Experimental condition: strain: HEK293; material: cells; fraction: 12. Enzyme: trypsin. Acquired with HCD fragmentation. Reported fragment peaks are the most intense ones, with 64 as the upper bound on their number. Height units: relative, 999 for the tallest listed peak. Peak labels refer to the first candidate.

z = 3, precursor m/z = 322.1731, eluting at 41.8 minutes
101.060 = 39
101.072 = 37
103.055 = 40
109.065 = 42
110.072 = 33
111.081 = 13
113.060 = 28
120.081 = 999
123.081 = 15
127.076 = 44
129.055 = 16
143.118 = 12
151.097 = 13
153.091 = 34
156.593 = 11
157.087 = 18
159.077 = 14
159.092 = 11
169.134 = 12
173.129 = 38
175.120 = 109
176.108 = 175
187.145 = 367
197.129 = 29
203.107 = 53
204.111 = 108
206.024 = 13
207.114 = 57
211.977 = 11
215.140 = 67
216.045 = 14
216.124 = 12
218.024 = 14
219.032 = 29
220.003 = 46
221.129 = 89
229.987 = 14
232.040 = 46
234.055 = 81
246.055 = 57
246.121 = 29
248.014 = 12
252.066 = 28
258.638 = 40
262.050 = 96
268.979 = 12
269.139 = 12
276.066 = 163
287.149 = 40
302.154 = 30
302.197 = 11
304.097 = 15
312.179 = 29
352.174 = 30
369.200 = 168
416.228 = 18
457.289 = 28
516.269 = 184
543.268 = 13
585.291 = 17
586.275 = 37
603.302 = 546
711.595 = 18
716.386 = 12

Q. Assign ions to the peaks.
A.
| m/z | ion |
|---|---|
| 110.07 | immonium H |
| 120.08 | immonium F |
| 156.59 | y2^2 |
| 175.12 | y1 |
| 187.15 | TL-CO internal |
| 197.13 | TL-H2O internal |
| 215.14 | TL internal |
| 221.13 | a2 |
| 258.64 | y4^2 |
| 302.15 | y5^2 |
| 312.18 | y2 |
| 352.17 | y3-NH3 |
| 369.20 | y3 |
| 516.27 | y4 |
| 585.29 | y5-H2O |
| 586.28 | y5-NH3 |
| 603.30 | y5 |
| 716.39 | y6 |

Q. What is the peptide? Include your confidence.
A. FTLSFGHR (99%)

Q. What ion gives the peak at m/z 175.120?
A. The peak at m/z 175.120 is y1: the last residue (R), charge 1+.